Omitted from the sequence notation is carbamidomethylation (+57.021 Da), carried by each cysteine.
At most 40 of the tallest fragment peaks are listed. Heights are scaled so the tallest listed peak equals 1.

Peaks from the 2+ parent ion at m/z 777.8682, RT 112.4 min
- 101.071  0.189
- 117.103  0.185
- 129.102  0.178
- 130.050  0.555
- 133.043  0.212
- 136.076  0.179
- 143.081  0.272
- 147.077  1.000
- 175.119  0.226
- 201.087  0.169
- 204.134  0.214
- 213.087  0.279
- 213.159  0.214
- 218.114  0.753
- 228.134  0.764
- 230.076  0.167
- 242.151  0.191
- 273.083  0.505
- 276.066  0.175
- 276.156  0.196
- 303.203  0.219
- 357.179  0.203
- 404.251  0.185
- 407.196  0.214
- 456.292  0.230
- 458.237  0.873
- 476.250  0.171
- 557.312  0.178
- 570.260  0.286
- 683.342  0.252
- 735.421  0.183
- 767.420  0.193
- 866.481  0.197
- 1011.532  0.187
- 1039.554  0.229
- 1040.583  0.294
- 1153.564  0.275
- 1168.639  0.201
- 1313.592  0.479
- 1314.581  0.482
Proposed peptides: {"AAVCDNLQLYMEK": "99%"}
Mods: only the fixed ones; Chemical formula: C66H107N17O22S2; Theoretical neutral mass: 1553.7218 Da; Mass error: +0.0 ppm; Matched intensity: 24%; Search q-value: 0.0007; Residues the ladder does not order: D5-Q8, E12-K13
Fragment ions: y10 at 1313.592, y4 at 570.260, y9 at 1153.564, b2 at 143.081, y5 at 683.342, y3 at 407.196, Imm-C(cam) at 133.043, y2 at 276.156, b3 at 242.151, Imm-Q at 101.071, Imm-Y at 136.076, y1-18 at 129.102

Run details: Proteins were subjected to digestion with trypsin. Data were collected on Q Exactive.